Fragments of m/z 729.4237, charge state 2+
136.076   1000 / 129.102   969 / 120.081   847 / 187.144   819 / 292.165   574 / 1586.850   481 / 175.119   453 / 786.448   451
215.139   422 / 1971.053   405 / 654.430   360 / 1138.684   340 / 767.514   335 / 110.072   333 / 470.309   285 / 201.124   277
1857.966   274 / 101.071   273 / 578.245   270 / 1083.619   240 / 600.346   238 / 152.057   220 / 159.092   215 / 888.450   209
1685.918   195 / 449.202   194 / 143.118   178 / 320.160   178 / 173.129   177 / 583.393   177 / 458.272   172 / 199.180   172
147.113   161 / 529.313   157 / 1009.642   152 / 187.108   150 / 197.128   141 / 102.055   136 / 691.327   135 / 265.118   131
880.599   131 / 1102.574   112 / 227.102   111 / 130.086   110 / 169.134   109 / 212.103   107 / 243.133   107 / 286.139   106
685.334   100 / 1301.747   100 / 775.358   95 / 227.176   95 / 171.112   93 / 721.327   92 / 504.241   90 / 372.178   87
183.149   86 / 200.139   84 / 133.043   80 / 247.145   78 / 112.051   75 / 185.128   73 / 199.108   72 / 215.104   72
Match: (cam)-VYEELLAIPVVR
Estimated confidence: 90%
Calculated mass: 1456.8290 Da; Mass error: +2.7 ppm; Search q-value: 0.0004; Measured neutral mass: 1456.833 Da
What each peak is: [(175.119, "y1+"), (470.309, "y4+"), (583.393, "y5+"), (654.430, "y6+"), (767.514, "y7+"), (880.599, "y8+"), (1009.642, "y9+"), (1138.684, "y10+"), (1301.747, "y11+"), (320.160, "b2+"), (449.202, "b3+"), (578.245, "b4+"), (691.327, "b5+"), (129.102, "a1+"), (292.165, "a2+"), (372.178, "internal-EEL"), (102.055, "immonium E"), (136.076, "immonium Y")]

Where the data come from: The sample material stems from Mus musculus. Protein digestion was performed with trypsin. The measurements were made on timsTOF. Processing: isotope clusters collapsed and converted to charge 1; other peaks left as measured.